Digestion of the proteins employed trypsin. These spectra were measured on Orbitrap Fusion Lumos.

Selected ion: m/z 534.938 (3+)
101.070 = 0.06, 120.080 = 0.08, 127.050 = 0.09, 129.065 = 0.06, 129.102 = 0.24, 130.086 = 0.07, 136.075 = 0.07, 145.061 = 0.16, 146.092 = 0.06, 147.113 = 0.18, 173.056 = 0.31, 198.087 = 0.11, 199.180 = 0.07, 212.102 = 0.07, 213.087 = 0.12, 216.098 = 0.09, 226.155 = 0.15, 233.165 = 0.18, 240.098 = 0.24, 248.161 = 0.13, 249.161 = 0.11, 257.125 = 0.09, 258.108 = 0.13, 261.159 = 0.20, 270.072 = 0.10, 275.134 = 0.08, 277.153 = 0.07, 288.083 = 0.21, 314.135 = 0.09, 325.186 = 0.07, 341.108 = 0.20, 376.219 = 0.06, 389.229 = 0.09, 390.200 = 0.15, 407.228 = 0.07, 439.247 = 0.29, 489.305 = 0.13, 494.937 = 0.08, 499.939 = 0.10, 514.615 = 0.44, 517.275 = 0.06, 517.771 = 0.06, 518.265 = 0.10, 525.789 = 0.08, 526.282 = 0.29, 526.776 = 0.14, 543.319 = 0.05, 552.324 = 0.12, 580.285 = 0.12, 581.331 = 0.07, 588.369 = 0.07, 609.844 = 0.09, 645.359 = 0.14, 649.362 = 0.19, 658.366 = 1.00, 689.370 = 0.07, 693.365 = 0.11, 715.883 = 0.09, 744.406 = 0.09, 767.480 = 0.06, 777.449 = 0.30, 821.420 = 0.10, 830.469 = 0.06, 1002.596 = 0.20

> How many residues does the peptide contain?
Its length is 15 residues.

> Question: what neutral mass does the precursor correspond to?
Neutral mass: 1601.792 Da; formula: (m/z − 1.00728) × 3.

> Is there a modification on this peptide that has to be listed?
No modification to report.

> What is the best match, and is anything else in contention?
{"DGDPDTPKPVSFTVK": "99%"}

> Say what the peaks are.
120.08 immonium F | 129.10 y1-H2O | 130.09 y1-NH3 | 145.06 a2 | 147.11 y1 | 173.06 b2 | 270.07 b3-H2O | 288.08 b3 | 314.14 int PDT | 389.23 y7++ | 439.25 y12+++ | 543.32 y10-H2O++ | 552.32 y10++ | 581.33 y5 | 609.84 y11++ | 649.36 y12-H2O++ | 658.37 y12++ | 715.88 y13++ | 777.45 y7 | 1002.60 y9